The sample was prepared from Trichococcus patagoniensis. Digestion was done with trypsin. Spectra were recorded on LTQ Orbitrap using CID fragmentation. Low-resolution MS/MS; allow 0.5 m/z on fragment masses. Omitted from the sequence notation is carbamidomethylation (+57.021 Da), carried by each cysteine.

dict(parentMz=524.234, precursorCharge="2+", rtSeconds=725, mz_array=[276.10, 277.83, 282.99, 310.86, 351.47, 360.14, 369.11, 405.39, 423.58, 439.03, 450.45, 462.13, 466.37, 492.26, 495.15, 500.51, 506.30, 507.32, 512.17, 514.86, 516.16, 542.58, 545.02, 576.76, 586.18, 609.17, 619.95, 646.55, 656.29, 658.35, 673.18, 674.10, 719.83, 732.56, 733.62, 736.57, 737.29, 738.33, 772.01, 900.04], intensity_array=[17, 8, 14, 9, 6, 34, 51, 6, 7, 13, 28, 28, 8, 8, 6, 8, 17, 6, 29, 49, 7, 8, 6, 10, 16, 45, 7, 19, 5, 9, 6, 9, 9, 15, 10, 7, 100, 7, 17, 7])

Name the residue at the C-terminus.
Arginine, R.

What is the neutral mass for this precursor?
1046.453 Da, which is the difference m/z − 1.00728 multiplied by 2.

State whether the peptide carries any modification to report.
Yes. Reportable: oxidation on M4.

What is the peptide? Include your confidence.
FYQM(+15.99)GETR (0.99)

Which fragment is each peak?
| m/z | ion |
|---|---|
| 276.10 | y2 |
| 282.99 | a2 |
| 360.14 | y6-H2O²⁺ |
| 369.11 | y6²⁺ |
| 439.03 | b3 |
| 462.13 | y4 |
| 514.86 | p-H2O²⁺ |
| 586.18 | b4 |
| 609.17 | y5 |
| 737.29 | y6 |
| 738.33 | y6 M+1 |

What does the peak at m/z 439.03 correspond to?
Ion b3 is the peak at m/z 439.03: the first 3 residues (FYQ), charge 1+.

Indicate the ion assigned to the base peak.
m/z 737.29 represents y6, namely the last 6 residues (QMGETR), charge 1+.

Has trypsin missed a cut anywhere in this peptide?
No, none.

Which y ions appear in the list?
y2, y4, y5 and y6.